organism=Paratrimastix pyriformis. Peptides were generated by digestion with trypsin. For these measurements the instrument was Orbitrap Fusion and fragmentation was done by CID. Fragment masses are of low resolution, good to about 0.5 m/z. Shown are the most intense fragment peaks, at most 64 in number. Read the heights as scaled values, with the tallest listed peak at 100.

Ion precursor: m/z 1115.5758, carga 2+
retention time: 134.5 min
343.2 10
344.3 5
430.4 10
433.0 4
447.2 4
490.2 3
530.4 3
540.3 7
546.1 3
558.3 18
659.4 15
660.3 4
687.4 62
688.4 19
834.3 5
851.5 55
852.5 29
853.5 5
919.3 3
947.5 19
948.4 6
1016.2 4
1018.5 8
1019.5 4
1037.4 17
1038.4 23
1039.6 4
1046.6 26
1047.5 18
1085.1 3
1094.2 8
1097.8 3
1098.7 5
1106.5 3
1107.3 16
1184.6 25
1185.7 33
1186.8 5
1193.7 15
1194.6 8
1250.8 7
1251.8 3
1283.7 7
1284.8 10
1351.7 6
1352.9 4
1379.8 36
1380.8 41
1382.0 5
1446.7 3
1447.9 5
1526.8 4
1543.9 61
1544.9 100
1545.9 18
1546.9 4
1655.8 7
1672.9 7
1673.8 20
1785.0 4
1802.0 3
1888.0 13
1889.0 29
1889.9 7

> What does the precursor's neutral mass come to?
In daltons, 2229.137, from (m/z − 1.00728) × 2.

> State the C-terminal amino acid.
It is arginine (R).

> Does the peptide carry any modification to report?
Yes. Modification(s): a TMT 6/10/11-plex tag on the N-terminus.

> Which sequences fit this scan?
[TMT6plex]-ISQEPYVFGEPYTAIMR, 0.99

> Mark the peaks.
343.2 -> b1; 430.4 -> b2; 490.2 -> y4; 530.4 -> a3; 540.3 -> b3-H2O; 558.3 -> b3; 659.4 -> a4; 687.4 -> b4; 688.4 -> b4 iso1; 851.5 -> y7; 852.5 -> y7 iso1; 947.5 -> b6; 948.4 -> b6 iso1; 1018.5 -> a7; 1037.4 -> y9; 1046.6 -> b7; 1047.5 -> b7 iso1; 1106.5 -> p-H2O(2+); 1184.6 -> y10; 1193.7 -> b8; 1194.6 -> b8 iso1; 1250.8 -> b9; 1251.8 -> b9 iso1; 1283.7 -> y11; 1351.7 -> a10; 1379.8 -> b10; 1446.7 -> y12; 1526.8 -> y13-NH3; 1543.9 -> y13; 1655.8 -> y14-NH3; 1672.9 -> y14; 1888.0 -> y16

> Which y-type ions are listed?
y4, y7, y9, y10, y11, y12, y13, y14 and y16.

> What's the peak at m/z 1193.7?
m/z 1193.7 is labelled b8, which refers to the first 8 residues (ISQEPYVF), charge 1+.

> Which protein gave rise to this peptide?
Maltase (PAPYR_2976, A0ABQ8UVG1), residues 597 to 613.